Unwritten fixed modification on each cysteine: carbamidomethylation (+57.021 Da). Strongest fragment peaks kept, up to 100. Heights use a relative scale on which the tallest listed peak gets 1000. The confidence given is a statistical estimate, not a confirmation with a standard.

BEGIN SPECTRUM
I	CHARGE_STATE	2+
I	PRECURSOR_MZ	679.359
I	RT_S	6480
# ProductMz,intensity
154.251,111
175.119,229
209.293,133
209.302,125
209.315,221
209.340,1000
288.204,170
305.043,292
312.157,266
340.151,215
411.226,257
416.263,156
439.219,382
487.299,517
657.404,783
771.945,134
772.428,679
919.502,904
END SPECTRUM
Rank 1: (pyro)-QDIVFDGIAQIR
Posterior probability: 99%
Molecular formula: C61H96N16O19
Bonds covered: 8 of 11
Peak identities: 175.119 (y1) | 288.204 (y2) | 312.157 (a3) | 340.151 (b3) | 411.226 (a4) | 416.263 (y3) | 439.219 (b4) | 487.299 (y4) | 657.404 (y6) | 772.428 (y7) | 919.502 (y8)

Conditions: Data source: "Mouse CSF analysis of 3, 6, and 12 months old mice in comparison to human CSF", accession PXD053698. Organisms in this study: Homo sapiens and Mus musculus. The sample: clinical group: no history of neurological disease; material: cerebrospinal fluid. Digest: trypsin. Acquisition details: instrument Q Exactive, fragmentation HCD.